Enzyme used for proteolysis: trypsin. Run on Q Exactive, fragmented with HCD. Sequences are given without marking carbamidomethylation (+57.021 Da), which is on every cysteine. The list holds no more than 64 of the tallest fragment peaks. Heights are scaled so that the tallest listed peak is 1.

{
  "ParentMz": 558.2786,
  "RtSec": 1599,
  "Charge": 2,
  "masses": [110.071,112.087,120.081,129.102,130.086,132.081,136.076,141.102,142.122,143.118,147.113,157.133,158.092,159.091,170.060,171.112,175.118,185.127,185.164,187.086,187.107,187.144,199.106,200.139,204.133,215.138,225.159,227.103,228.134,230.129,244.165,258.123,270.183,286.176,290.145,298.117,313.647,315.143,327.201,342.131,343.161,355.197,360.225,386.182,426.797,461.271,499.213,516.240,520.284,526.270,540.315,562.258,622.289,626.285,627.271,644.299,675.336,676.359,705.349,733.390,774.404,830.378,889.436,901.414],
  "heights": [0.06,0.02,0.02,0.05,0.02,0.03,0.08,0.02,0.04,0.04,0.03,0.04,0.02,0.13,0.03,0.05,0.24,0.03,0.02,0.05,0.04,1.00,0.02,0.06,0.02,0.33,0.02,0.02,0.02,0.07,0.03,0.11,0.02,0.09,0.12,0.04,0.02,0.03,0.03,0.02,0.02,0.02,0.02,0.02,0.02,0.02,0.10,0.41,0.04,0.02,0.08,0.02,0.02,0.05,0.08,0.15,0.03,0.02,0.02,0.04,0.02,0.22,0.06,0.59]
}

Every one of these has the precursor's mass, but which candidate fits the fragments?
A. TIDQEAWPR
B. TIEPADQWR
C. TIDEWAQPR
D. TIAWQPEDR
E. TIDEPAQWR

D: TIAWQPEDR. A count of matched b and y ions gives 3 for A, 3 for B, 3 for C, 8 for D and 3 for E.

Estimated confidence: high
Explained peaks:
m/z 112.087: imm. R-NH3
m/z 157.133: internal-IA-CO
m/z 158.092: y1-NH3
m/z 159.091: imm. W
m/z 175.118: y1
m/z 185.127: internal-IA
m/z 187.144: a2
m/z 199.106: internal-PE-CO
m/z 215.138: b2
m/z 227.103: internal-PE
m/z 230.129: internal-AW-CO
m/z 258.123: internal-AW
m/z 286.176: b3
m/z 290.145: y2
m/z 313.647: y5-H2O++
m/z 315.143: internal-WQ
m/z 342.131: internal-PED
m/z 386.182: internal-AWQ
m/z 499.213: y4-NH3
m/z 516.240: y4
m/z 626.285: y5-H2O
m/z 627.271: y5-NH3
m/z 644.299: y5
m/z 830.378: y6
m/z 901.414: y7